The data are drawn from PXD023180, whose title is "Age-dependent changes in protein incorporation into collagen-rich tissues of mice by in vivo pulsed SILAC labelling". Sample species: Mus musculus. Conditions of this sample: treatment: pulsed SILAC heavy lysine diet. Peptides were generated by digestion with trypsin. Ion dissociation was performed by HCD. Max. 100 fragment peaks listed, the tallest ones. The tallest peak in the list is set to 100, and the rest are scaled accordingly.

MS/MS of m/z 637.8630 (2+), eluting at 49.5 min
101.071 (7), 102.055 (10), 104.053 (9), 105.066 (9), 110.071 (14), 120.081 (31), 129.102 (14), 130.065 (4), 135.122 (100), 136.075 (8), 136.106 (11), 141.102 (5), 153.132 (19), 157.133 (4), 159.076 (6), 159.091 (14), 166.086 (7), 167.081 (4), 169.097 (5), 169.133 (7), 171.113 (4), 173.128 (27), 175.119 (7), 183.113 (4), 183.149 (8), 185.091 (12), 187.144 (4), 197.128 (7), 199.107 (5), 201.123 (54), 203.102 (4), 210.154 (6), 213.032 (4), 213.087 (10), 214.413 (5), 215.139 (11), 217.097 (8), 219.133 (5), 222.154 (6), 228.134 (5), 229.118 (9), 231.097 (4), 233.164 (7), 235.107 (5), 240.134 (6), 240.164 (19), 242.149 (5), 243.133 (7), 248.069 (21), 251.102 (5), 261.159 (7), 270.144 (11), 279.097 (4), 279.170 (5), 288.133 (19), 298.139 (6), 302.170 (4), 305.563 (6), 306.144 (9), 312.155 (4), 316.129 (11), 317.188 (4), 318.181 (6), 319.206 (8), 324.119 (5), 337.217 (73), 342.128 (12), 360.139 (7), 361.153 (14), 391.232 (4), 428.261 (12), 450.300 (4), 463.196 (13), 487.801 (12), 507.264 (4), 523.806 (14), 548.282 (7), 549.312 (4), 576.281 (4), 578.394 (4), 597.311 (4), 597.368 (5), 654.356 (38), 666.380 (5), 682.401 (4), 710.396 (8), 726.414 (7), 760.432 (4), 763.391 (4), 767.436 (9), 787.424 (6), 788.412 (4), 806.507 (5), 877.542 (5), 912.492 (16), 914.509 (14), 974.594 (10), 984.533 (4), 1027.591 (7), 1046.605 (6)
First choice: DIK[Label:13C(6)]WEFIPSK[Label:13C(6)]
Posterior probability: 99%
Backbone bonds with an ion: 8 of 9; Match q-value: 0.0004; From protein: V-type proton ATPase catalytic subunit A (Atp6v1a, P50516); Protein positions: 130-139; Measured neutral mass: 1273.711 Da; Order not shown by the fragments: D1-I2
Marked peaks: E immonium (102.055); F immonium (120.081); y1-H2O (135.122); y1-NH3 (136.106); y1 (153.132); W immonium (159.091); a2 (201.123); y2-H2O (222.154); b2 (229.118); y2 (240.164); y3-H2O (319.206); y3 (337.217); y4 (450.300); int. WEF (463.196); y8++ (523.806); b4 (549.312); int. WEFI (576.281); int. K[Label:13C(6)]WEF (597.311); y5 (597.368); y6 (726.414); y7 (912.492); y8 (1046.605)